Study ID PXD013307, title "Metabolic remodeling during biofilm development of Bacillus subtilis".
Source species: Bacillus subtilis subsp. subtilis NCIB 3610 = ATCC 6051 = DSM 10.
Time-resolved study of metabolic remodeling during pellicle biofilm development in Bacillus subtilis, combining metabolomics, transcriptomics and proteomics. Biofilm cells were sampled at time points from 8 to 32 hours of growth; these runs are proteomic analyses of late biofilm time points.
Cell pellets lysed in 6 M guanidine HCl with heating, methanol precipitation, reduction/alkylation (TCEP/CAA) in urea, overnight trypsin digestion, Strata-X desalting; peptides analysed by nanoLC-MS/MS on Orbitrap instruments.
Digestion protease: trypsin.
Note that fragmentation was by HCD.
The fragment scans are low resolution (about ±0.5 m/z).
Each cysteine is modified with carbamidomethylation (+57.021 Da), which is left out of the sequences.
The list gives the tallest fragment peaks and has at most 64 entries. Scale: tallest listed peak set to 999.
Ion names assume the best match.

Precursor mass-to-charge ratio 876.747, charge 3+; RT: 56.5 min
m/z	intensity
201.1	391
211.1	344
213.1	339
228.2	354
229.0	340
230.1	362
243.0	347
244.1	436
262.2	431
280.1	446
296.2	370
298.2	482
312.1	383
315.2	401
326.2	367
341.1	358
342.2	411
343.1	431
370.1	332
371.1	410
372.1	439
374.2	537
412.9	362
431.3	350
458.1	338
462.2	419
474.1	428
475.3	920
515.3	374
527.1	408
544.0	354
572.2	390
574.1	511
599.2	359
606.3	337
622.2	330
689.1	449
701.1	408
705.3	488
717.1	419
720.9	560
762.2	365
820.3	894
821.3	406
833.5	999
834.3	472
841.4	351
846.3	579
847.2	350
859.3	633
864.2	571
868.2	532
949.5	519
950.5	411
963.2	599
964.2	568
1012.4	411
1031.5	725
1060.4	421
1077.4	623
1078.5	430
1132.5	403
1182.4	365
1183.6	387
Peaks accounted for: 374.2 [y4+], 475.3 [y5+], 574.1 [y6+], 689.1 [y7+], 820.3 [y8+], 949.5 [y9+], 1077.4 [y10+], 833.5 [y15++], 243.0 [b2+], 701.1 [b6+], 864.2 [b7+], 963.2 [b8+], 1060.4 [b9+], 821.3 [y8+ 13C], 1078.5 [y10+ 13C]
Shortlist: {"ELSGWQYVPVTCMQEMDVTGGLK": "99%"}
PTMs: only the fixed ones; Chemical formula: C114H178N28O37S3; Calculated mass: 2627.2070 Da; Matched intensity: 30%; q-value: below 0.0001; Source protein: Chorismate mutase AroH (aroH, P19080); Residues: 64-86; Observed mass: 2627.219 Da